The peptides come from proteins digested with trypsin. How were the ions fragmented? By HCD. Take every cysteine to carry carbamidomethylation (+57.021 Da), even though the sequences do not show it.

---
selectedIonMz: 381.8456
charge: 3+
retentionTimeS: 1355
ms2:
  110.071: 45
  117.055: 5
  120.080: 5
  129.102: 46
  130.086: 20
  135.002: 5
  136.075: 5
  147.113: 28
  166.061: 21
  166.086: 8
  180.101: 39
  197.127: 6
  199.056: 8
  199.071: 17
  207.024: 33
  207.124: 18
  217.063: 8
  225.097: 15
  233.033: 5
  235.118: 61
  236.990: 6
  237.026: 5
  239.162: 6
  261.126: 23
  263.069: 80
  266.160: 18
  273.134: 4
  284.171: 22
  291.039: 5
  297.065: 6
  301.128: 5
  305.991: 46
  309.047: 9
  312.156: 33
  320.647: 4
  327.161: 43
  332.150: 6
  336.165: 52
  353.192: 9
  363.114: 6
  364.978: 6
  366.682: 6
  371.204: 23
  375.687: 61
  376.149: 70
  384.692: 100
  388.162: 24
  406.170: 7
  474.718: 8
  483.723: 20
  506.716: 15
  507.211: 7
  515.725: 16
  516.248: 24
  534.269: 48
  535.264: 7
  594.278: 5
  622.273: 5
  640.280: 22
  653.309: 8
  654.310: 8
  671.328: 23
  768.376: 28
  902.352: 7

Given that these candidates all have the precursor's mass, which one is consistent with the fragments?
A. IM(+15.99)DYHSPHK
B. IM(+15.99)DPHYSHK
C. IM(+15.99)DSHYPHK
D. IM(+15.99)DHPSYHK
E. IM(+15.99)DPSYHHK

IM(+15.99)DPHYSHK, listed as B.

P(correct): 0.99
Peak annotations: 147.113 [y1+]; 284.171 [y2+]; 371.204 [y3+]; 534.269 [y4+]; 671.328 [y5+]; 336.165 [y5++]; 768.376 [y6+]; 384.692 [y6++]; 515.725 [y8++]; 261.126 [b2+]; 376.149 [b3+]; 129.102 [y1-H2O+]; 130.086 [y1-NH3+]; 266.160 [y2-H2O+]; 353.192 [y3-H2O+]; 516.248 [y4-H2O+]; 653.309 [y5-H2O+]; 327.161 [y5-H2O++]; 375.687 [y6-H2O++]; 483.723 [y8-CH4SO++]; 506.716 [y8-H2O++]; 507.211 [y8-NH3++]; 197.127 [b2-CH4SO+]; 312.156 [b3-CH4SO+]; 207.124 [int PH-CO]; 225.097 [int SH]; 235.118 [int PH]; 263.069 [int M(+15.99)D]; 273.134 [int HY-CO]; 301.128 [int HY]; 388.162 [int HYS]; 622.273 [int PHYSH]; 110.071 [Imm-H]; 136.075 [Imm-Y]